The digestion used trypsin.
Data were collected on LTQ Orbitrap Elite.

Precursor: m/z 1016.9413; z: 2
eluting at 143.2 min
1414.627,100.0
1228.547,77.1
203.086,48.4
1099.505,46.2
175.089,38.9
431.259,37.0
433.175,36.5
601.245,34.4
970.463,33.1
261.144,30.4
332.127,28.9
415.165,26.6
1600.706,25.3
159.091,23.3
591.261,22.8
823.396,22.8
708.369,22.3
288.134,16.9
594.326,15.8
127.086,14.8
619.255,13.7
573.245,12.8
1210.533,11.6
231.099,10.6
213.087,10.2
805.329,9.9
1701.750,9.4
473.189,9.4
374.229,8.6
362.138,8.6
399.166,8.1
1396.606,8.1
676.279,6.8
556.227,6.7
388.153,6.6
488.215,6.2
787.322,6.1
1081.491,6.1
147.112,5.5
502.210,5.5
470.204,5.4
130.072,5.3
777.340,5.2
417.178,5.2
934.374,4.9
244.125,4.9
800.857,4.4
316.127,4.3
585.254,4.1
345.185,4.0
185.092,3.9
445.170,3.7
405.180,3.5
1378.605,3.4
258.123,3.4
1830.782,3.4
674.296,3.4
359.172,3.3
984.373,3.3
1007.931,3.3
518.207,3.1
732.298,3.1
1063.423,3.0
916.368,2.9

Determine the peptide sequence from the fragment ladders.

Precursor at m/z 1016.9413 and 2+, hence neutral mass 2031.868 Da.

For the y series, read from the C-terminus and start from water plus a proton (19.018):
y1 147.112: +128.094 = K
y(n) 431.259: +284.147 = a gap consistent with F + H, or Q + R
y(n) 594.326: +163.067 = Y
y(n) 708.369: +114.043 = N
y(n) 823.396: +115.027 = D
y(n) 970.463: +147.067 = F
y(n) 1099.505: +129.042 = E
y(n) 1228.547: +129.042 = E
y(n) 1414.627: +186.080 = W
y(n) 1600.706: +186.079 = W
y(n) 1701.750: +101.044 = T
y(n) 1830.782: +129.032 = E
How far from the last y ion to MH+? 202.09 = a gap consistent with A + M, or T + T

With a proton (1.007) as the starting point, the b ladder from the N-terminus reads:
b2 203.086: +202.079 = a gap consistent with A + M, or D + S, or T + T
b3 332.127: +129.041 = E
b4 433.175: +101.048 = T
b5 619.255: +186.080 = W
b6 805.329: +186.074 = W
b7 934.374: +129.045 = E
b8 1063.423: +129.049 = E

That gives [202.079 Da]ETWWEEFDNY[284.147 Da]K; these steps do not settle the rest.

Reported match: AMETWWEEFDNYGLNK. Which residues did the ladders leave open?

Gap 202.079 -> AM (202.078)
Gap 284.147 -> GLN (284.148)
Total: 2031.867 Da calculated, 2031.868 Da from the precursor.

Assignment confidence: 99%
Interpreted peaks:
mz,ion
1414.627,y11
1228.547,y10
203.086,b2
1099.505,y9
175.089,a2
431.259,y4
433.175,b4
601.245,b5-H2O
970.463,y8
332.127,b3
415.165,b4-H2O
1600.706,y12
159.091,W immonium
591.261,a5
823.396,y7
708.369,y6
288.134,int. TW
594.326,y5
619.255,b5
1210.533,y10-H2O
231.099,int. ET
213.087,int. ET-H2O
805.329,b6
1701.750,y13
362.138,int. MET
399.166,int. ETW-H2O
1396.606,y11-H2O
787.322,b6-H2O
1081.491,y9-H2O
147.112,y1
502.210,int. WWE
777.340,a6
417.178,int. ETW
934.374,b7
244.125,y2-NH3
800.857,y12++
316.127,int. WE
445.170,int. WEE
405.180,a4
1830.782,y14
1007.931,parent-H2O++
1063.423,b8
916.368,b7-H2O